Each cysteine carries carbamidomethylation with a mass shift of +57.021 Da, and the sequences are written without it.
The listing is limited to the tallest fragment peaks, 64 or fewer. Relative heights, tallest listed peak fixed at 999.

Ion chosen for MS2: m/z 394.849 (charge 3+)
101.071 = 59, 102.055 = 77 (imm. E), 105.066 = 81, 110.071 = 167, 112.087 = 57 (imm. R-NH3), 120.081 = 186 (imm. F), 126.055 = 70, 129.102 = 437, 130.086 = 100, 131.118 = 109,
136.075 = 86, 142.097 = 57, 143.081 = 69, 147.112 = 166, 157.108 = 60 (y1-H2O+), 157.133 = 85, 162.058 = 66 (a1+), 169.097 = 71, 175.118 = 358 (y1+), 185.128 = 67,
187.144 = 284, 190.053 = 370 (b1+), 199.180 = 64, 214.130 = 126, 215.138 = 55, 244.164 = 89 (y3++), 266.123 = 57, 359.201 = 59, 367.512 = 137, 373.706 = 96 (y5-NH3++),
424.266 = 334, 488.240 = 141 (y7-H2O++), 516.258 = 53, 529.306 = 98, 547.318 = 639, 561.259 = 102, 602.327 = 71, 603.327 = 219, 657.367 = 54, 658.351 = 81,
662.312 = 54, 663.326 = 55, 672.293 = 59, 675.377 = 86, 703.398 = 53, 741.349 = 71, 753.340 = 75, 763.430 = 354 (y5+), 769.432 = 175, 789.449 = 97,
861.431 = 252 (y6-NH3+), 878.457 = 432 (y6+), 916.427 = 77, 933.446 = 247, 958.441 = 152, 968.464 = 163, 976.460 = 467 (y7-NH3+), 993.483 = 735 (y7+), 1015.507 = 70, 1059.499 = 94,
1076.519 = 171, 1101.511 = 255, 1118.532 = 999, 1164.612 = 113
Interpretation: (ac)-M(ox)DDFERRR, very strong
Modifications: acetylation on the N-terminus and oxidation on M1 | Elemental formula: C47H75N17O17S | Monoisotopic mass: 1181.5248 Da | Cleavages seen: 5 of 7 | Protein's organism: Homo sapiens | Measured neutral mass: 1181.525 Da | Stretches of unproven order: F4-E5

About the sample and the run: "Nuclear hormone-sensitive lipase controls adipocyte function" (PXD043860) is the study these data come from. Species of origin: Homo sapiens. Protein digestion was performed with trypsin. Acquired on Q Exactive. Multiply charged fragments may be listed at their singly charged m/z, since the data were charge-deconvoluted.